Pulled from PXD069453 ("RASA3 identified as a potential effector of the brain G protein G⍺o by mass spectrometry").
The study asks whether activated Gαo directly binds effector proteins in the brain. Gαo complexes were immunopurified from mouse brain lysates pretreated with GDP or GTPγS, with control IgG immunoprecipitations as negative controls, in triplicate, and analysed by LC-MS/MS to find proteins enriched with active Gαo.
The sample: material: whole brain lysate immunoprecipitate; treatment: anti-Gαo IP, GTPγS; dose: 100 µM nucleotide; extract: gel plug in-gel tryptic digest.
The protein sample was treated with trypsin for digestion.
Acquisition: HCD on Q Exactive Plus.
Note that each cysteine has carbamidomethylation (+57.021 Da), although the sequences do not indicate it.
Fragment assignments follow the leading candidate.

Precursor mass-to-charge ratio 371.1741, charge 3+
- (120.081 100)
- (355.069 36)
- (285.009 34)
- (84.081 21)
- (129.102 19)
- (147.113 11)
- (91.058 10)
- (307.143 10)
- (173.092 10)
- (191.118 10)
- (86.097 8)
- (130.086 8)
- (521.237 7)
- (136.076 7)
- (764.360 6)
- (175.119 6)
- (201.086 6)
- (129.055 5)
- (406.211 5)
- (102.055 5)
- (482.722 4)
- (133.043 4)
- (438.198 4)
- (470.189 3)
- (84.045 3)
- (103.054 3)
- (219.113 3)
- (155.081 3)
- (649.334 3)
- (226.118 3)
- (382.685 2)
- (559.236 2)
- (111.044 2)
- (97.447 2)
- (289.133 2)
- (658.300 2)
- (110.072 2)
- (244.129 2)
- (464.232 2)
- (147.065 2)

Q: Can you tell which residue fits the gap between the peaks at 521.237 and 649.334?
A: Measured gap 128.097 versus residue mass 128.095: a match to lysine (K).

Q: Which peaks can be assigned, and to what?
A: 147.113: y1; 307.143: y2; 406.211: y3; 521.237: y4; 649.334: y5; 764.360: y6; 382.685: y6^2; 482.722: y8^2; 219.113: b2; 129.102: y1-H2O; 130.086: y1-NH3; 289.133: y2-H2O; 438.198: y7-H2O^2; 191.118: a2; 173.092: internal-AE-CO; 201.086: internal-AE; 244.129: internal-DK; 84.045: E-H2O immonium; 84.081: K-NH3 immonium; 102.055: E immonium; 120.081: F immonium; 133.043: C(cam) immonium

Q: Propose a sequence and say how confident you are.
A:
- FAEDKDVCK (0.99)